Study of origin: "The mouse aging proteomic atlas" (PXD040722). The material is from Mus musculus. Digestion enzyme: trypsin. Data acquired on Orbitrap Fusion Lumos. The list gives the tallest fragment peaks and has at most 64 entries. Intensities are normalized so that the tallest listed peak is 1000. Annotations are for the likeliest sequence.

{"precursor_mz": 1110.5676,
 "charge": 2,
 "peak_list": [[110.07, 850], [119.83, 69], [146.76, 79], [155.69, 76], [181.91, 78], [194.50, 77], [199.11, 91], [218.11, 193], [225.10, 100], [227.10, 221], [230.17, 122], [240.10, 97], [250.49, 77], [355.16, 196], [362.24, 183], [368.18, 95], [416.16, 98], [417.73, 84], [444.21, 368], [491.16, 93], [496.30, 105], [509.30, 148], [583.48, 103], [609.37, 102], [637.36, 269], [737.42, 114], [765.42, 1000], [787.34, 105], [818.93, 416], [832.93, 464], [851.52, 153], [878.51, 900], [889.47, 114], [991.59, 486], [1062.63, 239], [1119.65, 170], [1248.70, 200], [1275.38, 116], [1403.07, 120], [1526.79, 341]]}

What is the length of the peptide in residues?
It has 17 residues.

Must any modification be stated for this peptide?
Yes, it carries a TMTpro tag on the N-terminus.

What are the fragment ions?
{"218.11": "y2+", "444.21": "y4+", "362.24": "b1+", "509.30": "b2+", "637.36": "b3+", "765.42": "b4+", "878.51": "b5+", "991.59": "b6+", "1062.63": "b7+", "1119.65": "b8+", "1248.70": "b9+", "1526.79": "b11+", "609.37": "a3+", "737.42": "a4+", "199.11": "internal-PE-CO", "227.10": "internal-PE", "355.16": "internal-PEQ", "416.16": "internal-YDH", "110.07": "Imm-H"}

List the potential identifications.
(+304.21)-GFQQILAGEYDHLPEQA - 99%

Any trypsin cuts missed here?
The peptide contains none.